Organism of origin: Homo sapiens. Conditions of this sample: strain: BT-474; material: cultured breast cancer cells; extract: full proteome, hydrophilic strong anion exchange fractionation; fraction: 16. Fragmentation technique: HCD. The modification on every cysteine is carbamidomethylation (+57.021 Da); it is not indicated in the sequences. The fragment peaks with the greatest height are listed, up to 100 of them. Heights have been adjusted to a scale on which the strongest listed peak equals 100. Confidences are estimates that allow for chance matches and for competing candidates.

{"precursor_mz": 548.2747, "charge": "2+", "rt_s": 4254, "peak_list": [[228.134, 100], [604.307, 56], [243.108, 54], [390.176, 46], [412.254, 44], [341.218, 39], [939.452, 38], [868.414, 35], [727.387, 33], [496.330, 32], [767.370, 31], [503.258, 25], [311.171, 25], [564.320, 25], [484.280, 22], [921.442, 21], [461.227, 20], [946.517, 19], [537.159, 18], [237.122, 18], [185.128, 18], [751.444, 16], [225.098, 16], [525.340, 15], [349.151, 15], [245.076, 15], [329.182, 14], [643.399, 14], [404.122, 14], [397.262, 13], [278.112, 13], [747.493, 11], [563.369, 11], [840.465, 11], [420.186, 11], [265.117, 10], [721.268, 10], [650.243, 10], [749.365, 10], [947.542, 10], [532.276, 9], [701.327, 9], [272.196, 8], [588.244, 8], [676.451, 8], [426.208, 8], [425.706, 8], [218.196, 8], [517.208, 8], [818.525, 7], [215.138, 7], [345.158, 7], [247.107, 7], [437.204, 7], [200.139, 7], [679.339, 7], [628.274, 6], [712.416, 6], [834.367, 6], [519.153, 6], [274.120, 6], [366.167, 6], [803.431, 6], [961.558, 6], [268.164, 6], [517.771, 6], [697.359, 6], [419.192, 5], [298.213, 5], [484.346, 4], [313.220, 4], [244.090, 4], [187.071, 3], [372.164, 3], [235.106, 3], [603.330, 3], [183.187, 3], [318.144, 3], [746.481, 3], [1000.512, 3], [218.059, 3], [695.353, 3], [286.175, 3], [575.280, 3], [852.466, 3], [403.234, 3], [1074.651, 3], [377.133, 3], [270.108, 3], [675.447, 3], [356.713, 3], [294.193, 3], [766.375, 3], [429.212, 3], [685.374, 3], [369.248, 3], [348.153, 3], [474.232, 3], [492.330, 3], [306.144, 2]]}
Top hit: [Carbamyl]-IATYTLFSH (confident)
Chemical formula: C51H74N12O15 | Theoretical neutral mass: 1094.5397 Da | Mass error: -4.4 ppm | Taxon: Homo sapiens
Annotation: y2 243.108 | y3 390.176 | y4 503.258 | y5 604.307 | y6 767.370 | y7 868.414 | y8 939.452 | b2 228.134 | b3 329.182 | y2-H2O 225.098 | y3-H2O 372.164 | y6-H2O 749.365 | y7-H2O++ 425.706 | y8-H2O 921.442 | y8-H2O++ 461.227 | b3-H2O 311.171 | b4-H2O 474.232 | b5-H2O 575.280 | a2 200.139 | int TL 215.138 | int FS 235.106 | int TY-CO 237.122 | int TY-H2O 247.107 | int TY 265.117 | int TYT-H2O 348.153 | int TYT 366.167 | int ATYT 437.204 | y7-H2O++ isotope 426.208